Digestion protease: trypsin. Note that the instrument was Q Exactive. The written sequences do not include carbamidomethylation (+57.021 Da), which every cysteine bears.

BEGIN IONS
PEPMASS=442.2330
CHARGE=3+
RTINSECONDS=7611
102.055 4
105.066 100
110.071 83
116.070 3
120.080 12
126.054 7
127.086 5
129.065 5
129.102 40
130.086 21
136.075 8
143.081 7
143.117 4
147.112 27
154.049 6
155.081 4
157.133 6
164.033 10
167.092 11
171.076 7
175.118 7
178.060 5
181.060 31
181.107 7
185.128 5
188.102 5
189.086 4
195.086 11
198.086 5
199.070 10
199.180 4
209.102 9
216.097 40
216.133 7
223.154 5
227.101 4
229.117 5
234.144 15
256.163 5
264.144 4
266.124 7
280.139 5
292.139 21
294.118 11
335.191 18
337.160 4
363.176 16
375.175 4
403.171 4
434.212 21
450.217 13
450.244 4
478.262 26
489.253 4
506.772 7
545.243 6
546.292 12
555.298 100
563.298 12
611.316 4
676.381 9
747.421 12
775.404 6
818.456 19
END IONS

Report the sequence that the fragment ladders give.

The 3+ precursor at m/z 442.2330 corresponds to a neutral mass of 1323.677 Da.

For the y series, read from the C-terminus and start from water plus a proton (19.018):
y1 147.112: +128.094 = K
y2 234.144: +87.032 = S
y3 335.191: +101.047 = T
y4 450.217: +115.026 = D
y5 563.298: +113.081 = L/I
y6 676.381: +113.083 = L/I
y7 747.421: +71.040 = A
y8 818.456: +71.035 = A
From the last y ion to the intact peptide (MH+): 506.23 = a stretch that the mass alone does not identify

From these steps alone: [506.23 Da]AALLDTSK. Leu and Ile weigh the same, so both are written L.

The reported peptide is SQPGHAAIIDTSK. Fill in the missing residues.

506.23 Da is SQPGH, whose residues add up to 506.224.
Peptide mass: 1323.678 Da (calculated).

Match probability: 0.99
Peaks accounted for: 555.298 -> y11++; 110.071 -> immonium H; 216.097 -> b2; 129.102 -> y1-H2O; 147.112 -> y1; 478.262 -> y9++; 130.086 -> y1-NH3; 434.212 -> internal PGHAA; 292.139 -> internal PGH; 818.456 -> y8; 335.191 -> y3; 363.176 -> internal PGHA; 234.144 -> y2; 450.217 -> y4; 563.298 -> y5; 747.421 -> y7; 546.292 -> y11-H2O++; 195.086 -> internal GH; 167.092 -> internal GH-CO; 199.070 -> b2-NH3; 209.102 -> internal HA; 676.381 -> y6; 506.772 -> y10++; 171.076 -> internal TS-H2O; 216.133 -> y2-H2O; 143.081 -> internal AA; 181.107 -> internal HA-CO; 266.124 -> internal GHA; 157.133 -> internal AI-CO; 280.139 -> internal HAA; 188.102 -> a2; 185.128 -> internal AI; 198.086 -> b2-H2O; 229.117 -> internal ID; 127.086 -> internal PG-CO; 256.163 -> internal AAI; 155.081 -> internal PG; 337.160 -> internal GHAA; 189.086 -> internal TS